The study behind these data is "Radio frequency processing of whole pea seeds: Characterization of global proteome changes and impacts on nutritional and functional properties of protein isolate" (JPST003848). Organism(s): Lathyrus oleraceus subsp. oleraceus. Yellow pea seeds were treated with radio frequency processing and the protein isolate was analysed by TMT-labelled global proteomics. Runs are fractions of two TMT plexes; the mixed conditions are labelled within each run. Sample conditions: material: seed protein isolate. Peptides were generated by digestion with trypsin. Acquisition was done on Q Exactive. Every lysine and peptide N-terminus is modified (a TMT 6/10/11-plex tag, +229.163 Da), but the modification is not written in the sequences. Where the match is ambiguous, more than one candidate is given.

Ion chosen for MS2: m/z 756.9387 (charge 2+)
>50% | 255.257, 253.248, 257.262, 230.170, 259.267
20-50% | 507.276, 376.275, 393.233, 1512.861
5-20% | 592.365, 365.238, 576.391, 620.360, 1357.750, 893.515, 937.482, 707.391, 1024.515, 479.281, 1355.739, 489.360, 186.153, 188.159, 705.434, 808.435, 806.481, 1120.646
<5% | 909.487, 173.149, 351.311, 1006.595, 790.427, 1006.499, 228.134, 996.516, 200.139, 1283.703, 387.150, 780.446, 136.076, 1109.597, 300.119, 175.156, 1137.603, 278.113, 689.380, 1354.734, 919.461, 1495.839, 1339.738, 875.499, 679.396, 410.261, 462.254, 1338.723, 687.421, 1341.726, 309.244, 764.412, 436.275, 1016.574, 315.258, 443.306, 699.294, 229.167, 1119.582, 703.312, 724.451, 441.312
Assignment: YNISTESIK [0.99]
Modified residues: only the fixed ones | Molecular formula: C62[13C]8H115N13[15N]2O21 | Calculated mass: 1511.8601 Da | Explained intensity: 48% | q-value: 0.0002 | Taxon: Pisum sativum | Order not fixed by the main ion series: none
Assigned peaks: Imm-Y at 136.08; whole tag at 230.17; a1 at 365.24; y1 at 376.28; b1 at 393.23; a2 at 479.28; y2 at 489.36; b2 at 507.28; y3 at 576.39; a3 at 592.37; b3 at 620.36; a4 at 679.40; y4-H2O at 687.42; b4-H2O at 689.38; y4 at 705.43; b4 at 707.39; a5 at 780.45; b5-H2O at 790.43; y5 at 806.48; b5 at 808.44; y6-H2O at 875.50; y6 at 893.52; a6 at 909.49; b6 at 937.48; a7 at 996.52; b7-H2O at 1006.50; y7 at 1006.60; b7 at 1024.52; a8 at 1109.60; b8-H2O at 1119.58; y8 at 1120.65; b8 at 1137.60; parent at 1512.86